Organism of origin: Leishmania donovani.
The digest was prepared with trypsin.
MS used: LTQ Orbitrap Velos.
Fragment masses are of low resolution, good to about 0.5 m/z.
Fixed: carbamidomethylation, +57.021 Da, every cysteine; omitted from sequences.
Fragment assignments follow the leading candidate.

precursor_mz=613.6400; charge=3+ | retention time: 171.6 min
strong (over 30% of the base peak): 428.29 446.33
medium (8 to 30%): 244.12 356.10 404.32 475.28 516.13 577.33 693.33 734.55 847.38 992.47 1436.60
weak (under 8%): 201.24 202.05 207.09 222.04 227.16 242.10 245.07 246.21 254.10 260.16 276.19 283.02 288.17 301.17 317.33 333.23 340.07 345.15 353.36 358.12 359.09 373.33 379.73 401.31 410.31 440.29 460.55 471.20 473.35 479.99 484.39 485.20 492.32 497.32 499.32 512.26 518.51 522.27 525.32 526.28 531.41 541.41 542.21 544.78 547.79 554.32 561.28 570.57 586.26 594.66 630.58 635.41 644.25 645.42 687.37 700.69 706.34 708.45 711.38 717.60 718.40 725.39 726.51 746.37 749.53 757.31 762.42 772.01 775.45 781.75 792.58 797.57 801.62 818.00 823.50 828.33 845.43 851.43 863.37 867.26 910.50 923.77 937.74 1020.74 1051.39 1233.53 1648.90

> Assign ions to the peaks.
b2: 202.05
y2: 260.16
y3: 317.33
y4: 404.32
y5: 475.28
b5: 516.13
b6: 645.42
y7: 734.55
b7-NH3: 757.31
b8: 845.43
y8 or b16++: 847.38
b9: 992.47
b11: 1233.53

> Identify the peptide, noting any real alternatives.
* NSTNVEEAFIQMASGIK (confident, 99%)

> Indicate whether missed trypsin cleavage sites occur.
Count: 0.